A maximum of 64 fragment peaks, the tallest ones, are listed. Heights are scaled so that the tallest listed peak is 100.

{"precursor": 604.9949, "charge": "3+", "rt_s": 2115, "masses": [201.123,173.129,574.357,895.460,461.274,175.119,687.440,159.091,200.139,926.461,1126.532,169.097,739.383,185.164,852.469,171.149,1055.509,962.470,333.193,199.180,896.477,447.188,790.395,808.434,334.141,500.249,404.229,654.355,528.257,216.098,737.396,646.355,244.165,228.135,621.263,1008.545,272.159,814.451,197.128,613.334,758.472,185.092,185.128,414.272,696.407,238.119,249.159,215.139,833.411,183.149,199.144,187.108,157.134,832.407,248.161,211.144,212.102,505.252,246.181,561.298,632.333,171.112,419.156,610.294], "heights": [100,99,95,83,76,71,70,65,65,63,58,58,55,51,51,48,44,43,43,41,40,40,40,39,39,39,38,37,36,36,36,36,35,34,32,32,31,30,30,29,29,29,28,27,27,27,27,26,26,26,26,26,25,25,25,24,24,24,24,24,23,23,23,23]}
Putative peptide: DDLRLPTDEALLSQVK (confident, 99%)
Modified residues: none
Cleavages seen: 8 of 15
From protein: Eukaryotic translation initiation factor 5A (LOC104241848, A0A1U7XSR8)
Position in protein: 113-128
Order not shown by the fragments: D1-R4, P6-D8, S13-Q14, V15-K16
Matched peaks: 246.181 is y2, 461.274 is y4, 574.357 is y5, 687.440 is y6, 758.472 is y7, 500.249 is b4, 613.334 is b5, 926.461 is b8, 1055.509 is b9, 528.257 is b9^2, 1126.532 is b10

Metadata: The sample analysed here came from Nicotiana benthamiana. Sample details: material: leaf; treatment: biotin labelling; time: 2 h; extract: streptavidin enrichment of biotinylated proteins. The sample was digested using trypsin. MS instrument: Q Exactive | fragmentation: HCD.